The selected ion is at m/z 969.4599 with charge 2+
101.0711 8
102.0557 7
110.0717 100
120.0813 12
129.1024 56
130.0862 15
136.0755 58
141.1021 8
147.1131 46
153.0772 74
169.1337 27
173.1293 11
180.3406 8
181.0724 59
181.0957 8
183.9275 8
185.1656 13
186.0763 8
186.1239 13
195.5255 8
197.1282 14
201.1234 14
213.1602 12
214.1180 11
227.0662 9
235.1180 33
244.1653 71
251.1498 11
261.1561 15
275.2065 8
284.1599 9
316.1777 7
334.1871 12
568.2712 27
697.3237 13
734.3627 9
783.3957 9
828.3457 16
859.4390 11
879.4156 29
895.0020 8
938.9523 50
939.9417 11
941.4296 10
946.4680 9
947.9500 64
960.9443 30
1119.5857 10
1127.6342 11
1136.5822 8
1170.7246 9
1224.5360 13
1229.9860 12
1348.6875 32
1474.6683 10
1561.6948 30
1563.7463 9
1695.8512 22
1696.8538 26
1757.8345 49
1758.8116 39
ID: [Carbamyl]-HPVSLEQYLMEGSYNK
P(correct): 99%
Modifications: carbamylation on the N-terminus; Molecular formula: C85H128N22O28S; Theoretical neutral mass: 1936.8989 Da; Measured neutral mass: 1936.905 Da; Order not shown by the fragments: P2-V3, L5-Y8, G12-Y14
Labelled peaks:
101.0711 8 immonium Q
102.0557 7 immonium E
110.0717 100 immonium H
120.0813 12 ?
129.1024 56 y1-H2O
130.0862 15 y1-NH3
136.0755 58 immonium Y
141.1021 8 ?
147.1131 46 y1
153.0772 74 a1
169.1337 27 int(PV-CO)
173.1293 11 int(SL-CO)
180.3406 8 ?
181.0724 59 b1
181.0957 8 ?
183.9275 8 ?
185.1656 13 ?
186.0763 8 ?
186.1239 13 ?
195.5255 8 ?
197.1282 14 int(PV)
201.1234 14 int(SL)
213.1602 12 ?
214.1180 11 ?
227.0662 9 ?
235.1180 33 ?
244.1653 71 ?
251.1498 11 ?
261.1561 15 y2
275.2065 8 ?
284.1599 9 int(PVS)
316.1777 7 ?
334.1871 12 ?
568.2712 27 y5
697.3237 13 y6
734.3627 9 ?
783.3957 9 ?
828.3457 16 y7
859.4390 11 ?
879.4156 29 y15++
895.0020 8 ?
938.9523 50 ?
939.9417 11 ?
941.4296 10 y8
946.4680 9 ?
947.9500 64 ?
960.9443 30 prec-NH3++
1119.5857 10 ?
1127.6342 11 ?
1136.5822 8 ?
1170.7246 9 ?
1224.5360 13 ?
1229.9860 12 ?
1348.6875 32 ?
1474.6683 10 y12
1561.6948 30 y13
1563.7463 9 ?
1695.8512 22 ?
1696.8538 26 ?
1757.8345 49 y15
1758.8116 39 ?

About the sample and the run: The sample analysed here came from Homo sapiens. Sample details: material: cell line; strain: TOV112DR. Digestion of the proteins employed trypsin. Precursor fragmentation: HCD.